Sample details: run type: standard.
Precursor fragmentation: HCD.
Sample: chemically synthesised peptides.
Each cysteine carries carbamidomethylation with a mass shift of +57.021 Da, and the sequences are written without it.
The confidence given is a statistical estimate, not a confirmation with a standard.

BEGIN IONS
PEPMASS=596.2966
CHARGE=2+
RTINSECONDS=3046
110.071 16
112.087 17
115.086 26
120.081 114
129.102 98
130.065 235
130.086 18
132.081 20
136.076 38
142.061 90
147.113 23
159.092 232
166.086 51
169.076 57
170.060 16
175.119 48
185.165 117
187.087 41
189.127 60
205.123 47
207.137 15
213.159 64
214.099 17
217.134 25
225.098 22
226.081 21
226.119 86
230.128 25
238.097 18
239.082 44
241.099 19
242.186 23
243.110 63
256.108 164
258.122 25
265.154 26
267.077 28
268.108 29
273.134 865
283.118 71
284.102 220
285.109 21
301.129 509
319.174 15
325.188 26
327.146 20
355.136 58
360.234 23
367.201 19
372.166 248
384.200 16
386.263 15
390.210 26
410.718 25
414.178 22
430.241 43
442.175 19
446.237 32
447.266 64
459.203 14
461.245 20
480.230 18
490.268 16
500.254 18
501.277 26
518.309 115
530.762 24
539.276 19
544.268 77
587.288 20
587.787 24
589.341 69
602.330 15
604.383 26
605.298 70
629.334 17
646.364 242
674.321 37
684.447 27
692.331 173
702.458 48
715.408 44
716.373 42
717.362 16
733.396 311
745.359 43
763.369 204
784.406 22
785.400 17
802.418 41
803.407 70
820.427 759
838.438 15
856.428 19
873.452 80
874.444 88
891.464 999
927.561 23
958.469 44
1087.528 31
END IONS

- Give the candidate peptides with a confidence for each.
  NWASSGAASGRK
Posterior probability: 99%
Also possible: nothing close

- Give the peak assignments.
  112.09	imm. R-NH3
129.10	y(1)-H2O
130.09	y(1)-NH3
147.11	y(1)
159.09	imm. W
230.13	int WA-CO
258.12	int WA
273.13	a(2)
283.12	b(2)-H2O
284.10	b(2)-NH3
301.13	b(2)
355.14	b(3)-NH3
360.23	y(3)
367.20	y(8)²⁺
372.17	b(3)
410.72	y(9)²⁺
430.24	y(4)-NH3
442.18	b(4)-NH3
446.24	y(10)²⁺
447.27	y(4)
459.20	b(4)
501.28	y(5)-NH3
518.31	y(5)
530.76	y(11)-NH3²⁺
539.28	y(11)²⁺
587.29	precursor-H2O²⁺
587.79	precursor-NH3²⁺
589.34	y(6)
629.33	y(7)-NH3
646.36	y(7)
716.37	y(8)-NH3
733.40	y(8)
802.42	y(9)-H2O
803.41	y(9)-NH3
820.43	y(9)
873.45	y(10)-H2O
874.44	y(10)-NH3
891.46	y(10)

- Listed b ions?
  b2, b3 and b4.